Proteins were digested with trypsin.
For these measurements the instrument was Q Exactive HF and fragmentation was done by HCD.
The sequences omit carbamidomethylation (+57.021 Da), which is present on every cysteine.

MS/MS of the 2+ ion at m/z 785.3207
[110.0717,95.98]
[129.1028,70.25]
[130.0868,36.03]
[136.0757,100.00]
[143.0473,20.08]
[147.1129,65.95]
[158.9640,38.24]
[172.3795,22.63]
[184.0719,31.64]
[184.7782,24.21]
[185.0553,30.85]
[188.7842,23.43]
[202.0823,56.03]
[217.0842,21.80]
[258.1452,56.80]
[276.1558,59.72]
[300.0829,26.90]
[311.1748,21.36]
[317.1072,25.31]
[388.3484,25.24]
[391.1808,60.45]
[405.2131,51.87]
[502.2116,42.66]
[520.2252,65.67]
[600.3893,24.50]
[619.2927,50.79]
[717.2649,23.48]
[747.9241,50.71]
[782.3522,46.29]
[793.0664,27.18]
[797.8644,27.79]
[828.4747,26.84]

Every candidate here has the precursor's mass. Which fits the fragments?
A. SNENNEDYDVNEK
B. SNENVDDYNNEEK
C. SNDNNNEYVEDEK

(C)
Matched b and y ions stand at 3 for A, 3 for B and 8 for C.

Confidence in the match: very strong, 99%
Assigned peaks: 147.1129 (y1 +K); 276.1558 (y2 +E); 391.1808 (y3 +D); 520.2252 (y4 +E); 619.2927 (y5 +V); 782.3522 (y6 +Y); 202.0823 (b2 +SN); 317.1072 (b3 +D); 129.1028 (y1-18); 130.0868 (y1-17); 258.1452 (y2-18); 502.2116 (y4-18); 184.0719 (b2-18); 185.0553 (b2-17); 300.0829 (b3-17); 136.0757 (Imm-Y)